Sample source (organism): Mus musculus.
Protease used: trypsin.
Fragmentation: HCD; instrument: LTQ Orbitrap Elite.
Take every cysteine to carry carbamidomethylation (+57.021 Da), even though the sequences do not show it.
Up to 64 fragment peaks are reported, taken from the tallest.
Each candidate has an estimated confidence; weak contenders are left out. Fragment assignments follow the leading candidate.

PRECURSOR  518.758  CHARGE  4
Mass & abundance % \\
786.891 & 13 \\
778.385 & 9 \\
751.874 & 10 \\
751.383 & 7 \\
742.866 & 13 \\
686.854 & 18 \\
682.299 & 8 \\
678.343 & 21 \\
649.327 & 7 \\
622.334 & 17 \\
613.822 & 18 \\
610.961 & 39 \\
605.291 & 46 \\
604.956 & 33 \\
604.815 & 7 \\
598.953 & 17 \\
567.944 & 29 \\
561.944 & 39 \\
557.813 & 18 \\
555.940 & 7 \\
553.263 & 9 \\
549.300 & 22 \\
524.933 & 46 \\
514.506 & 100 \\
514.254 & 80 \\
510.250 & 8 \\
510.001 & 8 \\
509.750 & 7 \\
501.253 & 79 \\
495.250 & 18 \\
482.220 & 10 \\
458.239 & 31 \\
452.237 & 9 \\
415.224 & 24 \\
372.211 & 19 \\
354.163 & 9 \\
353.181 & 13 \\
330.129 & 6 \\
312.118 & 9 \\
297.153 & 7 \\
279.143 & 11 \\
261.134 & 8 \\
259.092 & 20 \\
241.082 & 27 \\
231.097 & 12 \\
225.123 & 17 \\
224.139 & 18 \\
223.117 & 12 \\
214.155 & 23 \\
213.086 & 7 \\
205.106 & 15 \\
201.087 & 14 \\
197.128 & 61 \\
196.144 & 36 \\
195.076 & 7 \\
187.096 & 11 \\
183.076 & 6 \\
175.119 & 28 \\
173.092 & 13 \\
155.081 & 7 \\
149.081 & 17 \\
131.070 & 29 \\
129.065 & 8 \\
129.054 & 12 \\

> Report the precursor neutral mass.
The calculation (m/z − 1.00728) × 4 returns 2071.003 Da.

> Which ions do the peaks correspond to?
{"EA-28 internal": 173.092, "y1": 175.119, "EA-18 internal": 183.076, "EA internal": 201.087, "a2": 214.155, "b2-18": 224.139, "b2-17": 225.123, "EE-28 internal": 231.097, "EE-18 internal": 241.082, "EE internal": 259.092, "EEA-18 internal": 312.118, "EEA internal": 330.129, "b3-18": 353.181, "b3-17": 354.163, "y10^3": 415.224, "y11^3": 458.239, "b4-18": 482.220, "y12^3": 501.253, "prec-18^4": 514.254, "prec-17^4": 514.506, "y13^3": 524.933, "y9-17^2": 549.300, "b5-18": 553.263, "y9^2": 557.813, "y14^3": 567.944, "y15^3": 610.961, "y10-17^2": 613.822, "y10^2": 622.334, "y11-17^2": 678.343, "b6-18": 682.299, "y11^2": 686.854, "y12-17^2": 742.866, "y12^2": 751.383, "y13-17^2": 778.385, "y13^2": 786.891}

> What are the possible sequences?
QLEEAEEESQRINANRR
Conf.: 99%

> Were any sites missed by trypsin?
2, C-terminal to R11 and R16.

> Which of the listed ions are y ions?
y1, y9, y10, y11, y12, y13, y14 and y15.

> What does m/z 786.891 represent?
The ion at m/z 786.891 is y13^2, corresponding to the last 13 residues (AEEESQRINANRR), charge 2+.

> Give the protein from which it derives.
Myosin-11 (Myh11, Q69ZX3), residues 1897 to 1913.